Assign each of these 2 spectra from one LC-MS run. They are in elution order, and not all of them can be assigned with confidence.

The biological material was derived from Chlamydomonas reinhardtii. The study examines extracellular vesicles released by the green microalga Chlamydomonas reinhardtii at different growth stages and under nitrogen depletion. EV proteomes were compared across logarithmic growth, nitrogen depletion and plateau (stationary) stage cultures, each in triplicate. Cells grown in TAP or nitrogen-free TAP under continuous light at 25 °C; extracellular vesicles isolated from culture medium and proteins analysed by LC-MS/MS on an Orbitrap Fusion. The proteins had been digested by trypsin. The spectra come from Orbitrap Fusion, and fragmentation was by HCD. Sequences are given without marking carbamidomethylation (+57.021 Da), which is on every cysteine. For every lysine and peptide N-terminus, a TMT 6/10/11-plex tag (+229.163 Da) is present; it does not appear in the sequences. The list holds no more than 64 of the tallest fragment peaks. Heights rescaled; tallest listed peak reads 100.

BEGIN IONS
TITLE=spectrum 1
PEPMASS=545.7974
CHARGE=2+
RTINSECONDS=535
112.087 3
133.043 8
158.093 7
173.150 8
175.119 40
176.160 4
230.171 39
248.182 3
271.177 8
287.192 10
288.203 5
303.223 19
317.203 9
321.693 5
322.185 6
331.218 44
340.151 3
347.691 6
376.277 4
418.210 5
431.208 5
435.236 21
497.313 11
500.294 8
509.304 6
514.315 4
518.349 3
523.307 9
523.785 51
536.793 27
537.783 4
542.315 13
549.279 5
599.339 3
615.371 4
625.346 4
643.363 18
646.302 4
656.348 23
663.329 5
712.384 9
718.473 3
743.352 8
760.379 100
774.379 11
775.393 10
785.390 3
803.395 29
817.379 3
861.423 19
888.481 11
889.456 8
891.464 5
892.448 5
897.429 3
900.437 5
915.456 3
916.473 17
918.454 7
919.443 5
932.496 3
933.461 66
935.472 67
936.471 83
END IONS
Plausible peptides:
1. TPNTCLR | highly likely, 95%
Theoretical neutral mass: 1089.5804 Da; Precursor error: -0.1 ppm; Matched intensity: 46%; Measured neutral mass: 1089.580 Da
Fragment ions: 112.09 (R-NH3 immonium); 133.04 (C(cam) immonium); 158.09 (y1-NH3); 175.12 (y1); 230.17 (intact tag); 271.18 (y2-NH3); 288.20 (y2); 303.22 (a1); 331.22 (b1); 431.21 (y3-NH3); 514.32 (a3); 536.79 (precursor-H2O^2); 542.32 (b3); 549.28 (y4); 615.37 (a4); 625.35 (b4-H2O); 643.36 (b4); 646.30 (y5-NH3); 663.33 (y5); 743.35 (y6-NH3); 760.38 (y6); 775.39 (a5); 785.39 (b5-H2O); 803.40 (b5); 888.48 (a6); 916.47 (b6)

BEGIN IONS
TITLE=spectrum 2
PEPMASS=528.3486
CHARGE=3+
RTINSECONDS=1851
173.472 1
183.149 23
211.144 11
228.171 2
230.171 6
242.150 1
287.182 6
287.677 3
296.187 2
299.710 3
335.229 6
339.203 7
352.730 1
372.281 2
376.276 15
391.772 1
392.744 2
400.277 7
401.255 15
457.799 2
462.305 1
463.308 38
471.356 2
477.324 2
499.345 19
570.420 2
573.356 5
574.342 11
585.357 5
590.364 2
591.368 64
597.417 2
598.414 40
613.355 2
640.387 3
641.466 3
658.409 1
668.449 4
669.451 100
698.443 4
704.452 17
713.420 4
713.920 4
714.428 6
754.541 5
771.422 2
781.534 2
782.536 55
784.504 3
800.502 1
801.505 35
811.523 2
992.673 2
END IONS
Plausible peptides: no confident match
Measured neutral mass: 1582.024 Da